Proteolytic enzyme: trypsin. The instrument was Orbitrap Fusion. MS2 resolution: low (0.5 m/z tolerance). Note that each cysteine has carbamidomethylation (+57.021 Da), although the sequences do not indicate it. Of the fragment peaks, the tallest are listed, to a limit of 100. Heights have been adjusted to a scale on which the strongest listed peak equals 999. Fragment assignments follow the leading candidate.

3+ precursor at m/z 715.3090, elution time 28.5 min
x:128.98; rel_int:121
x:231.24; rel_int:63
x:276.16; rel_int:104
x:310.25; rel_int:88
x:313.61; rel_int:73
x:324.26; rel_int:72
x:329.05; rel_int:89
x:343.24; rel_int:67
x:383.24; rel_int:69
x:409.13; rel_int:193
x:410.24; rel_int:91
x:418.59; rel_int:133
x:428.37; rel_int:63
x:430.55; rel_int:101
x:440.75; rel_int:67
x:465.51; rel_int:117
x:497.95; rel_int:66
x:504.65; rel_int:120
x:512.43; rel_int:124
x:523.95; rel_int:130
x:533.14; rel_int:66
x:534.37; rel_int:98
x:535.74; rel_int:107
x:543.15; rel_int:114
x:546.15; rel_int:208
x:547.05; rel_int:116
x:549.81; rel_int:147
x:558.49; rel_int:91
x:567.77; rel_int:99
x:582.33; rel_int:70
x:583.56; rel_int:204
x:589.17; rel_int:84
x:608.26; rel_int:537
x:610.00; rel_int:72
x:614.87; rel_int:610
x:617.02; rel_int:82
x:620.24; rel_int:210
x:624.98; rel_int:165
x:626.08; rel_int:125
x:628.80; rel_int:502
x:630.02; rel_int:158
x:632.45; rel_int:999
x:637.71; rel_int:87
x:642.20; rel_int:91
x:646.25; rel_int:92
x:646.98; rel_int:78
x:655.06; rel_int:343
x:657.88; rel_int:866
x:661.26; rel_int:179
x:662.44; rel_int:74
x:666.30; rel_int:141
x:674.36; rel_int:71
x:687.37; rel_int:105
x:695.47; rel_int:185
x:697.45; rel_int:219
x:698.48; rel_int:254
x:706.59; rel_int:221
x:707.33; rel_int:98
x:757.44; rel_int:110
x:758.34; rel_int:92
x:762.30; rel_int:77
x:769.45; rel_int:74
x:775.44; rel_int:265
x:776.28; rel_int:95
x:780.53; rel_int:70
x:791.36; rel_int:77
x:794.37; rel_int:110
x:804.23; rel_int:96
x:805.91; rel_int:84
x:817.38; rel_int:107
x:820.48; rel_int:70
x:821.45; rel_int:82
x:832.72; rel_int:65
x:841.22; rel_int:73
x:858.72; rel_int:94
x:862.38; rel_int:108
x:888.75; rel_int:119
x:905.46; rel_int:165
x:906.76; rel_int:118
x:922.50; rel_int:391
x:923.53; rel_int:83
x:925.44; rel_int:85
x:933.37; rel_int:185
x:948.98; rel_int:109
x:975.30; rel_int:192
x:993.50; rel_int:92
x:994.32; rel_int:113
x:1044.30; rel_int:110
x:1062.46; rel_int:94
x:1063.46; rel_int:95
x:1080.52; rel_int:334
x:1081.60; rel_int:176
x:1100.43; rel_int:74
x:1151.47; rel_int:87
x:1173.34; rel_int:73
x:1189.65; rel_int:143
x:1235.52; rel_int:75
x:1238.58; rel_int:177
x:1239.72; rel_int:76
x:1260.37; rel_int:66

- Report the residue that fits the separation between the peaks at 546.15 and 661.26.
  The distance between the peaks is 115.11, which fits the residue mass of aspartate (D), 115.03.

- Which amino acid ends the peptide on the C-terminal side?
  R = arginine.

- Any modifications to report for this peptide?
  Nope.

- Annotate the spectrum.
  b12-H2O^2+ = 523.95 | y4 = 546.15 | y11^2+ = 620.24 | y12^2+ = 655.06 | y5 = 661.26 | y5 isotope = 662.44 | b7-NH3 = 674.36 | y6-H2O = 757.44 | y6 = 775.44 | y6 isotope = 776.28 | b9-H2O = 817.38 | y7-NH3 = 905.46 | y7 = 922.50 | y7 isotope = 923.53 | y8 or b11 = 993.50 | y9-H2O = 1062.46 | y9-NH3 = 1063.46 | y9 = 1080.52 | y9 isotope = 1081.60 | y10 or b13 = 1151.47 | y11 = 1238.58 | y11 isotope = 1239.72

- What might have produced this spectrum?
  TTQESGSSGASASAFNDQQDR, 0.99